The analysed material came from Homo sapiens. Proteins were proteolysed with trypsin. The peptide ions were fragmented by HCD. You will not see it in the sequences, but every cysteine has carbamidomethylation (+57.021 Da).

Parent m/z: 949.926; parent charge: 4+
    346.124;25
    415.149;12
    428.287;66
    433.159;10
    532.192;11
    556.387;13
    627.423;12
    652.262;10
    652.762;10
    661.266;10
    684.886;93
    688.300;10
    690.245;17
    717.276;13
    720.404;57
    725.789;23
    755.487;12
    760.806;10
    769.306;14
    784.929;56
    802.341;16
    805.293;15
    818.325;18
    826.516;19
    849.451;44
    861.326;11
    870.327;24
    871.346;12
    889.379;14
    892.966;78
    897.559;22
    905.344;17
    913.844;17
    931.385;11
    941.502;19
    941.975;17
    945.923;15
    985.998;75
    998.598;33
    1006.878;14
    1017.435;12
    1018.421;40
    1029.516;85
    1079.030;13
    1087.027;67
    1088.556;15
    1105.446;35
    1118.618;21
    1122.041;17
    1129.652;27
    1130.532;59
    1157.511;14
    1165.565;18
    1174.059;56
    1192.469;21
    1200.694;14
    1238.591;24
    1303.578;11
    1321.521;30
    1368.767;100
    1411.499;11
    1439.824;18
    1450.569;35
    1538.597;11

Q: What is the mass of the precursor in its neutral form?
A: In daltons, 3795.675, from (m/z − 1.00728) × 4.

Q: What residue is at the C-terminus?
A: Lysine, i.e. K.

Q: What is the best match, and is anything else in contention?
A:
1) AEKPM(ox)DNSESSEESSDSADSEEAPAAMTAAQAKPALK, 99%

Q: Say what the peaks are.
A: 428.287 (y4), 556.387 (y5), 627.423 (y6), 755.487 (y7), 826.516 (y8), 897.559 (y9), 998.598 (y10), 1129.652 (y11), 1200.694 (y12), 1368.767 (y14), 684.886 (y14(2+)), 1439.824 (y15), 720.404 (y15(2+)), 784.929 (y16(2+)), 849.451 (y17(2+)), 892.966 (y18(2+)), 985.998 (y20(2+)), 1029.516 (y21(2+)), 1087.027 (y22(2+)), 1130.532 (y23(2+)), 1174.059 (y24(2+)), 1238.591 (y25(2+)), 688.300 (b6), 802.341 (b7), 889.379 (b8), 1018.421 (b9), 1105.446 (b10), 1192.469 (b11), 1321.521 (b12), 661.266 (b12(2+)), 1450.569 (b13), 725.789 (b13(2+)), 769.306 (b14(2+)), 870.327 (b16(2+)), 913.844 (b17(2+)), 1006.878 (b19(2+)), 941.975 (y19-NH3(2+)), 1122.041 (y23-NH3(2+)), 1165.565 (y24-NH3(2+)), 871.346 (b8-H2O), 652.262 (b12-H2O(2+)), 652.762 (b12-NH3(2+)), 717.276 (b13-NH3(2+)), 861.326 (b16-H2O(2+)), 905.344 (b17-NH3(2+)), 346.124 (internal-SEE), 433.159 (internal-ESSE), 690.245 (internal-PM(ox)DNSE)

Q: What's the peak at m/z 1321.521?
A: Assignment for m/z 1321.521: b12, i.e. the first 12 residues (AEKPMDNSESSE), charge 1+.

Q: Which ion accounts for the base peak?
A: m/z 1368.767, ion y14, the last 14 residues (PAAMTAAQAKPALK), charge 1+.

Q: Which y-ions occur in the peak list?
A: y4, y5, y6, y7, y8, y9, y10, y11, y12, y14, y15, y16, y17, y18, y20, y21, y22, y23, y24 and y25.

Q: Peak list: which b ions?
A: b6, b7, b8, b9, b10, b11, b12, b13, b14, b16, b17 and b19.